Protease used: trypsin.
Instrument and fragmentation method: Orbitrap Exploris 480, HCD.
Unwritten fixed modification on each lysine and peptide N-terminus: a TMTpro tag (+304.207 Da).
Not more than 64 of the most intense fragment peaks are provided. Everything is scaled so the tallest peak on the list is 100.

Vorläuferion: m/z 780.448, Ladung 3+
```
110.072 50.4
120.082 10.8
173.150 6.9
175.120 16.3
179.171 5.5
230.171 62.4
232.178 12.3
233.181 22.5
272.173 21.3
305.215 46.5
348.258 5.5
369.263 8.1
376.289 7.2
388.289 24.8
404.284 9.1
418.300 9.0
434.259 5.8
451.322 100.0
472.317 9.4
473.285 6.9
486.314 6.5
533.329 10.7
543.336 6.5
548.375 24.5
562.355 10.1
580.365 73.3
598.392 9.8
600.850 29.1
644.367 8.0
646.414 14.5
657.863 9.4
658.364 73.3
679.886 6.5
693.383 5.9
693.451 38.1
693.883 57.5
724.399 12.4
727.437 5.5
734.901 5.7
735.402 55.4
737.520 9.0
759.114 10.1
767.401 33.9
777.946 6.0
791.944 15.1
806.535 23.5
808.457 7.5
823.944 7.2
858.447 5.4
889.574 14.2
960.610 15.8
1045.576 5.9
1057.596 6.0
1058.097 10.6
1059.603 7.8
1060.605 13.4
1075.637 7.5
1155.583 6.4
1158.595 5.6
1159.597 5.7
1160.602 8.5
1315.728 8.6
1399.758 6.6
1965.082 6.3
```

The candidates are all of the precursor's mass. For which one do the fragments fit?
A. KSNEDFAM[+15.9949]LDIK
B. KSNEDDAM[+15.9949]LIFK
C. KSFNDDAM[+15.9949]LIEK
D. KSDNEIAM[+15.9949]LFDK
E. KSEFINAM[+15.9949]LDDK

The answer is C. Matched b and y ion counts: 3 for A, 4 for B, 14 for C, 3 for D and 3 for E.

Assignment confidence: 99%
Peak labels:
ion	m/z
y1	451.32
y2	580.37
y3	693.45
y4	806.54
b1	737.52
b1^2	369.26
b3^2	486.31
b4^2	543.34
b5^2	600.85
b6	1315.73
b6^2	658.36
b7^2	693.88
b8^2	767.40
b9^2	823.94
y2-H2O	562.36
y5-CH4SO	889.57
y6-CH4SO	960.61
y7-CH4SO	1075.64
parent-CH4SO^3	759.11
immonium F	120.08
intact tag	305.22